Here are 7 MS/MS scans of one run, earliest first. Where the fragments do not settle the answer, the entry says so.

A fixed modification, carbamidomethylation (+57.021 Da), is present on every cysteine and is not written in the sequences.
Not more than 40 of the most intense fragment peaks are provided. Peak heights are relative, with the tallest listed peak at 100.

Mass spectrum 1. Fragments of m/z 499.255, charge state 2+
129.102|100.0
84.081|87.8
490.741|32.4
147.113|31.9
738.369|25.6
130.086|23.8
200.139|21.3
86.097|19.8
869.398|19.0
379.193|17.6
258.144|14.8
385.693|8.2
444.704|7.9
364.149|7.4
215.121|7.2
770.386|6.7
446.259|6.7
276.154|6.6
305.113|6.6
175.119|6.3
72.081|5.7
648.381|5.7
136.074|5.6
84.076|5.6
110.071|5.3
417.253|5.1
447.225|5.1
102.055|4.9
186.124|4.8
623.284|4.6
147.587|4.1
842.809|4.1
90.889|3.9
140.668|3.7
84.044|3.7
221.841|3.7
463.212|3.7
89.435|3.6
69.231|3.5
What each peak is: 147.113 [y1 +K], 276.154 [y2 +E], 446.259 [y4 +AV], 738.369 [y6 +YE], 869.398 [y7 +M], 623.284 [b5], 129.102 [y1-H2O], 130.086 [y1-NH3], 258.144 [y2-H2O], 215.121 [y4-NH3(2+)], 490.741 [p-NH3(2+)], 364.149 [internal YEA], 72.081 [Imm-V], 84.044 [Imm-E-H2O], 84.081 [Imm-K-NH3], 102.055 [Imm-E], 136.074 [Imm-Y]
Best hit: KMYEAVEK 95%
Chemical formula: C44H72N10O14S; Explained intensity: 71%

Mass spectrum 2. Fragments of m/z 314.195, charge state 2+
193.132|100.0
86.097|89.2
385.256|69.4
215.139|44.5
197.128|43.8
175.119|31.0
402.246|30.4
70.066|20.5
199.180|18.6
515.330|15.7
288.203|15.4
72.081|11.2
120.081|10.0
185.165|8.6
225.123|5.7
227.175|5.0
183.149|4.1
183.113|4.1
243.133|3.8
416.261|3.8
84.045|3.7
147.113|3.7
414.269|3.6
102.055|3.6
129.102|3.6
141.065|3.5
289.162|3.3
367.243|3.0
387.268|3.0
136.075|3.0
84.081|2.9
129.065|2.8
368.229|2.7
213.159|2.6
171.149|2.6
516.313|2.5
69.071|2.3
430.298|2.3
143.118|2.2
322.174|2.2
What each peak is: nothing assigned
Best hit: unassigned

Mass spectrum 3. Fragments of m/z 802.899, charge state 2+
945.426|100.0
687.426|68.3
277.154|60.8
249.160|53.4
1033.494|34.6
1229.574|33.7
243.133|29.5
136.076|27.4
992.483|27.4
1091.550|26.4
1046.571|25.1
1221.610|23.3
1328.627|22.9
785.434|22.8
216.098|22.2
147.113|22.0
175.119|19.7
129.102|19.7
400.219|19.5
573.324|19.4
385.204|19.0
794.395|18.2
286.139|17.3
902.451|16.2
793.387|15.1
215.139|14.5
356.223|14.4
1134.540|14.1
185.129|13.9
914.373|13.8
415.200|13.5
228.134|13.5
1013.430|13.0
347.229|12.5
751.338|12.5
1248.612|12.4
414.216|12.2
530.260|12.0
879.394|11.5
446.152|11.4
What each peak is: 147.113 [y1 +K], 945.426 [y8], 1229.574 [y11 +GNL], 277.154 [b2 +LY], 129.102 [y1-H2O], 530.260 [b5-NH3], 249.160 [a2], 136.076 [Imm-Y]
Best hit: LYVGNLPNETNENK 90%
Chemical formula: C69H109N19O25; Explained intensity: 34%

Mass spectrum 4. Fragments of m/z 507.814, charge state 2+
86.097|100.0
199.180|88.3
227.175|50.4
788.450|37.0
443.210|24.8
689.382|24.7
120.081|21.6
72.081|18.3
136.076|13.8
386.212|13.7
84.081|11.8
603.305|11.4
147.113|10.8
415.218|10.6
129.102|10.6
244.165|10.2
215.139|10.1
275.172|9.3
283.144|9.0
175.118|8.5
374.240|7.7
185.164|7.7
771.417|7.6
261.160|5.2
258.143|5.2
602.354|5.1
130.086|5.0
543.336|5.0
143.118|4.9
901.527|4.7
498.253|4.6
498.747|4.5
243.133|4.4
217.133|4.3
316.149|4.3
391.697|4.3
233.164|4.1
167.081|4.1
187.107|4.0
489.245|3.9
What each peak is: 147.113 [y1 +K], 275.172 [y2 +Q], 374.240 [y3 +V], 244.165 [y4(2+) +I], 602.354 [y5 +D], 689.382 [y6 +S], 788.450 [y7 +V], 901.527 [y8 +L], 227.175 [b2 +LL], 129.102 [y1-H2O], 130.086 [y1-NH3], 258.143 [y2-NH3], 771.417 [y7-NH3], 386.212 [y7-NH3(2+)], 199.180 [a2], 187.107 [internal VS], 316.149 [internal SDI], 415.218 [internal LVSD], 72.081 [Imm-V], 84.081 [Imm-K-NH3], 86.097 [Imm-L/I]
Best hit: LLVSDIVQK 50%; alternatively LIVSEVVQK 45%
The evidence is split between these peptides.

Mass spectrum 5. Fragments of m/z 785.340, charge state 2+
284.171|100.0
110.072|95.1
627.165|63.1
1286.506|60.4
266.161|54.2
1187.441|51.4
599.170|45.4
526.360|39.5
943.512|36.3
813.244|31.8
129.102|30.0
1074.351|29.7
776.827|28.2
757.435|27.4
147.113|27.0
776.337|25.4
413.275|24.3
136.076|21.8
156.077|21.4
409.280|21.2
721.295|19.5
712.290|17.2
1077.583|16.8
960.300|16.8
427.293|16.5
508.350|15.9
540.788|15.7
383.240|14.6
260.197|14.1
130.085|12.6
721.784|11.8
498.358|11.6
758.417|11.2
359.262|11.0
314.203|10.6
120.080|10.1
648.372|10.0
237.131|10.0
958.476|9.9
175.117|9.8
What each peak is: nothing assigned
Best hit: unidentified

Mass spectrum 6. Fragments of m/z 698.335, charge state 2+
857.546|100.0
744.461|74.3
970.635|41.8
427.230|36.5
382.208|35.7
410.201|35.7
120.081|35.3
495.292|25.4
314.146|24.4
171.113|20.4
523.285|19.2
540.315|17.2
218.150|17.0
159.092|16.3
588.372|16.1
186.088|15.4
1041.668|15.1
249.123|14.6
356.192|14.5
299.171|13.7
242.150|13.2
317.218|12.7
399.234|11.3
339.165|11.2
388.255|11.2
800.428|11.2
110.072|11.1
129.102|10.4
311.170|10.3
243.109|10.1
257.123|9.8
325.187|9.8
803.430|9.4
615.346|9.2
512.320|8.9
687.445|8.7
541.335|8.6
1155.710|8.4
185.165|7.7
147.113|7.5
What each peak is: nothing assigned
Best hit: unknown
A peptide near this m/z would explain some peaks: LGANAILGVSLAVAK (2+), giving 147.113 [y1], 171.113 [b2], 218.150 [y2], 242.150 [b3], 317.218 [y3], 356.192 [b4], 388.255 [y4], 427.230 [b5], 540.315 [b6], 588.372 [y6], 687.445 [y7], 744.461 [y8], 857.546 [y9], 970.635 [y10], 1041.668 [y11], 1155.710 [y12]

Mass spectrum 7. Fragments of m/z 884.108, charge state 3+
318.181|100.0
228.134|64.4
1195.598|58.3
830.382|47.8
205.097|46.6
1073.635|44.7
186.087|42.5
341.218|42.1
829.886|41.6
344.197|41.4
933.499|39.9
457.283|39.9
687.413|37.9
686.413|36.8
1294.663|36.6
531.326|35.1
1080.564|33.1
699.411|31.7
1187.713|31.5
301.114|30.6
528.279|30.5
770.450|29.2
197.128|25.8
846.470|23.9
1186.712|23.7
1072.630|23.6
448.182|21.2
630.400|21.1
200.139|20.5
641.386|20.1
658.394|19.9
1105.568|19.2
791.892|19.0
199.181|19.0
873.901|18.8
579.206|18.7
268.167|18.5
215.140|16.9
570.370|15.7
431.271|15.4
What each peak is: nothing assigned
Best hit: unassigned

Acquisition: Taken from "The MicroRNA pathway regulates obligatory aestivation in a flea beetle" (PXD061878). The sample under study is from Psylliodes chrysocephalus. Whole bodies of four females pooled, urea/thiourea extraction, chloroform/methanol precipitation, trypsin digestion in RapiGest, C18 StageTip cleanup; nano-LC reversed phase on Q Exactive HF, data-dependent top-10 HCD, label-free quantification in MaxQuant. The sample: material: whole body, adult females (pool of 4). Proteolytic enzyme: trypsin. Fragmentation mode: HCD.